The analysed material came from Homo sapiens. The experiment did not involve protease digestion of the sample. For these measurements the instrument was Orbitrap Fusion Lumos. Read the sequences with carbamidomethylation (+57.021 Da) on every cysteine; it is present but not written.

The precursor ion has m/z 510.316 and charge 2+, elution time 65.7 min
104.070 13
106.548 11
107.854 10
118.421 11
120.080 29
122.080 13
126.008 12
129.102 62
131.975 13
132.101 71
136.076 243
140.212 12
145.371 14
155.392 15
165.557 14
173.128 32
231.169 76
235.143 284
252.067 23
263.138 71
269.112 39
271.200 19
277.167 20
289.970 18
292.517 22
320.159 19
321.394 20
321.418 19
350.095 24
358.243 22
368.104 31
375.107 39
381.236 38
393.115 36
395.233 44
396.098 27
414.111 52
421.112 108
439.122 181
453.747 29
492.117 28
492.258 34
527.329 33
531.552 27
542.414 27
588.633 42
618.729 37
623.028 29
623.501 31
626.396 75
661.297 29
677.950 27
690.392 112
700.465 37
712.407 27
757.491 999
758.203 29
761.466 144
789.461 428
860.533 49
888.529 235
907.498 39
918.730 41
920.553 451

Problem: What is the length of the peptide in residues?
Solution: 9 residues.

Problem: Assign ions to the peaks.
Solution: y1 (132.101); y2 (231.169); y6 (700.465); y7 (757.491); y8 (920.553); b2 (263.138); b3 (320.159); b6 (690.392); b7 (789.461); b7(2+) (395.233); b8 (888.529); a2 (235.143); a7 (761.466); a8 (860.533); Y immonium (136.076)

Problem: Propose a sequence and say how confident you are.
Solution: VYGTRLVVL - 99%

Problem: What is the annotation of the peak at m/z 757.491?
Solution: m/z 757.491: y7, the last 7 residues (GTRLVVL), charge 1+.

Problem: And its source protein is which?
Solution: Cleavage and polyadenylation specificity factor subunit 1 (CPSF1, Q10570), residues 154 to 162.

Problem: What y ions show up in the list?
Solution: y1, y2, y6, y7 and y8.